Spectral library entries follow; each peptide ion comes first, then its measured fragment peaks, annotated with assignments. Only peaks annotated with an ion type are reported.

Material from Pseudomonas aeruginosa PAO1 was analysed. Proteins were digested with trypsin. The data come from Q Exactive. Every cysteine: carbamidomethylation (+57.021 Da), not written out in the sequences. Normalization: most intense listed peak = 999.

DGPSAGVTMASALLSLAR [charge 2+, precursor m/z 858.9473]
155.081 = 60 <internal GP>;
175.119 = 157 <y1>;
185.128 = 47 <internal AL>;
201.123 = 46 <internal VT>;
313.149 = 59 <internal GPSA>;
339.128 = 112 <b4-H2O>;
410.168 = 177 <b5-H2O>;
428.180 = 62 <b5>;
446.271 = 127 <y4>;
467.187 = 67 <b6-H2O>;
485.197 = 49 <b6>;
584.263 = 44 <b7>;
743.475 = 64 <y7>;
830.502 = 286 <y8>;
901.547 = 296 <y9>;
1032.577 = 291 <y10>;
1133.632 = 999 <y11>;
1232.691 = 202 <y12>;
1289.722 = 642 <y13>;
1360.759 = 163 <y14>;
1447.778 = 58 <y15>
Estimated probability: 99%

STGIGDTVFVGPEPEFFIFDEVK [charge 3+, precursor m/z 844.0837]
155.081 = 377 <internal GP>;
171.076 = 115 <b2-H2O>;
189.086 = 101 <b2>;
199.107 = 478 <internal PE-CO>;
227.102 = 994 <internal PE>;
228.097 = 239 <b3-H2O>;
246.108 = 131 <b3>;
246.180 = 178 <y2>;
284.123 = 387 <internal GPE>;
357.212 = 106 <y3-H2O>;
374.170 = 355 <internal PEF>;
375.223 = 117 <y3>;
392.144 = 144 <internal FDE>;
490.249 = 198 <y4>;
521.240 = 200 <internal PEFF>;
614.276 = 99 <b7-H2O>;
632.281 = 103 <b7>;
634.323 = 127 <internal PEFFI>;
635.820 = 332 <y10++>;
637.318 = 529 <y5>;
713.344 = 153 <b8-H2O>;
731.355 = 123 <b8>;
750.402 = 396 <y6>;
860.410 = 128 <b9-H2O>;
878.420 = 135 <b9>;
897.468 = 392 <y7>;
1044.536 = 456 <y8>;
1173.578 = 159 <y9>;
1270.632 = 999 <y10>;
1496.724 = 118 <y12>;
1497.731 = 122 <y12 13C>;
1553.746 = 161 <y13>;
1554.751 = 197 <y13 13C>
Estimated probability: 99%